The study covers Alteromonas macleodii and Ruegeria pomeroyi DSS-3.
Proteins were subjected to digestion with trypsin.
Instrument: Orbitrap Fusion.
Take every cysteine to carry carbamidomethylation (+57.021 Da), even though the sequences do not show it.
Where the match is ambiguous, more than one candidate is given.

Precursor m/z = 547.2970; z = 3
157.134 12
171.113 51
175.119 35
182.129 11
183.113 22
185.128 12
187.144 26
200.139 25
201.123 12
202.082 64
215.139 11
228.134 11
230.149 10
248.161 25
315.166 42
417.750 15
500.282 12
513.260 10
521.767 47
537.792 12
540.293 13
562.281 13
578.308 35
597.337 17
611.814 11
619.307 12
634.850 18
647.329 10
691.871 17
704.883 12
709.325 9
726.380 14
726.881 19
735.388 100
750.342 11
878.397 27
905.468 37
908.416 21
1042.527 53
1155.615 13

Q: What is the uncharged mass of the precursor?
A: 1638.869 Da, i.e. (m/z − 1.00728) × 3.

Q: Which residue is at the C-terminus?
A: Lysine, symbol K.

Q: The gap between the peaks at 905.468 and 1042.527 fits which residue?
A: Here the gap is 137.059, a match for histidine (H) with its residue mass of 137.059.

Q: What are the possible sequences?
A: AVSNLLHSERGEVTK (secure)

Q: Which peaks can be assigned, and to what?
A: 248.161 (y2 +TK), 905.468 (y8), 1042.527 (y9 +H), 521.767 (y9++), 1155.615 (y10 +L), 578.308 (y10++), 634.850 (y11++ +L), 691.871 (y12++ +N), 735.388 (y13++ +S), 171.113 (b2 +AV), 647.329 (b12++), 726.380 (y13-H2O++), 726.881 (y13-NH3++), 230.149 (a3), 183.113 (int. VT-H2O), 200.139 (int. NL-CO), 201.123 (int. VT), 202.082 (int. SN), 228.134 (int. NL), 315.166 (int. SNL)

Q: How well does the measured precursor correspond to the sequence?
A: We calculate m/z 547.2969, so the error is +0.1 ppm.

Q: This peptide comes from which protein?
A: Branched-chain amino acid ABC transporter, ATP-binding protein (SPO3290, Q5LNC2, Ruegeria pomeroyi), residues 61 to 75.